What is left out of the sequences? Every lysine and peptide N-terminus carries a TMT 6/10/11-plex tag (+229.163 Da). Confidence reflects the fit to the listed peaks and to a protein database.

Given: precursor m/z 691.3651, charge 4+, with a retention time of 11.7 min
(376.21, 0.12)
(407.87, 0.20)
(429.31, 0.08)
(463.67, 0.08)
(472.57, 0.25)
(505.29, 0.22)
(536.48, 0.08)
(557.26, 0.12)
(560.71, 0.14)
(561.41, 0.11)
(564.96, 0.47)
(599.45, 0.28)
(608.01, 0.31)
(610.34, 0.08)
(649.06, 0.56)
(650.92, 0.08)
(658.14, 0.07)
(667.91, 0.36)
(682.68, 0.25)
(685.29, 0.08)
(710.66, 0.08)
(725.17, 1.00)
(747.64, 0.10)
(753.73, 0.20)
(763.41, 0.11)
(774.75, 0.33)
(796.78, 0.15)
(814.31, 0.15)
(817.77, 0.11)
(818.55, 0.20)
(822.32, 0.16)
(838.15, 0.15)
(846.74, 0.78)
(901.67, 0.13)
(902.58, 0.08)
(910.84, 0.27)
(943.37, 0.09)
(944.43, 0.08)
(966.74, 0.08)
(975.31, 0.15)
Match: AQQQEEQGSVNDVKEEEK
Reliability: 99%
Alternatives: none found
Mods: only the fixed ones
Theoretical neutral mass: 2761.4339 Da
Backbone bonds with an ion: 15 of 17
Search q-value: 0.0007
Protein: Ribosomal biogenesis protein LAS1L (LAS1L, Q9Y4W2)
Protein's organism: Homo sapiens
Ion assignments: y8(2+) at 725.17, y11(2+) at 846.74, b10-H2O(2+) at 649.06, y11(3+) or b8(2+) at 564.96, y7(2+) at 667.91, y9(2+) at 774.75, b9(2+) at 608.01, b9-H2O(2+) at 599.45, y12(2+) at 910.84, y2 at 505.29, b13(2+) at 822.32, y13(2+) at 975.31, b5 at 814.31, b3 at 557.26, y1 at 376.21, y10(2+) at 817.77, y4 at 763.41, b6 at 943.37, b4 at 685.29, y6(2+) at 610.34, b2 at 429.31, b10(2+) at 658.14

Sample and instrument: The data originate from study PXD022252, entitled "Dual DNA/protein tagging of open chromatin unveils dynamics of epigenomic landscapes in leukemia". Taxonomy: Homo sapiens. Recorded for this sample: material: nuclear lysate; extract: streptavidin enrichment of biotin-tagged chromatin proteins. Proteins were proteolysed with trypsin. Spectra from LTQ Orbitrap, fragmentation method CID. Fragment tolerance: 0.5 m/z.